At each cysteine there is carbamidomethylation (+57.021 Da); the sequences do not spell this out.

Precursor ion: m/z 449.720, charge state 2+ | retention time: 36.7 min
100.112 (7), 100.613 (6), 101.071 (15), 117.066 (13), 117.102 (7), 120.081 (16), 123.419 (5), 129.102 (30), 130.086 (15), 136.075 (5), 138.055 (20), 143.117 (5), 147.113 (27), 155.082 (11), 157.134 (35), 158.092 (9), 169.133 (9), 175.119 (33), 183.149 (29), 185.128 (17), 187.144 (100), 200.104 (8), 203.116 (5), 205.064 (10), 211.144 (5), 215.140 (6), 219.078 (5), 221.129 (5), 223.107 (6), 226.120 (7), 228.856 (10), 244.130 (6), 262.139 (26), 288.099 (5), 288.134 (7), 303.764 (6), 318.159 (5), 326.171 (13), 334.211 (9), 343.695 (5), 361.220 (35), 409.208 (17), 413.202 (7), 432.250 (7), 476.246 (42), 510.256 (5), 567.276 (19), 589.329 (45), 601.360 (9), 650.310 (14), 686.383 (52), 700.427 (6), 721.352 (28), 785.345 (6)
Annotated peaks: 147.113 = y1; 262.139 = y2; 409.208 = y3; 510.256 = y4; 567.276 = y5; 785.345 = y7; 185.128 = b2; 129.102 = y1-H2O; 130.086 = y1-NH3; 244.130 = y2-H2O; 650.310 = y6-CH4SO; 721.352 = y7-CH4SO; 157.134 = a2; 120.081 = F immonium
Likeliest peptide: IAM(ox)GTFDK
Confidence: 99%
Mods: oxidation on M3
Monoisotopic mass: 897.4266 Da
Share of listed intensity explained: 31%
Backbone bonds with an ion: 7 of 7
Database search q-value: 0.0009
Protein match: Medium-chain specific acyl-CoA dehydrogenase, mitochondrial (Mcad, Q9VSA3)
Order not shown by the fragments: none

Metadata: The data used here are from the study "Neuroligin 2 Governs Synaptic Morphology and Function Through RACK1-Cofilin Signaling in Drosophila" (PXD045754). The biological material was derived from Drosophila melanogaster. The study asks how Drosophila Neuroligin 2 (DNlg2) controls F-actin assembly at the neuromuscular junction. Mass spectrometry was used to find DNlg2-interacting proteins. One experiment used GFP-Trap pull-down of EGFP-tagged DNlg2 against a GFP-only control. The other used GST pull-downs of the extracellular and intracellular DNlg2 fragments incubated with adult fly head lysate. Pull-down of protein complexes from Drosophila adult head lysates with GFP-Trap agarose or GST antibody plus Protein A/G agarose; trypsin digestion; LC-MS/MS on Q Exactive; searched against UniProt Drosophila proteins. Sample details: extract: affinity pull-down. Digest: trypsin. Setup: Q Exactive, HCD.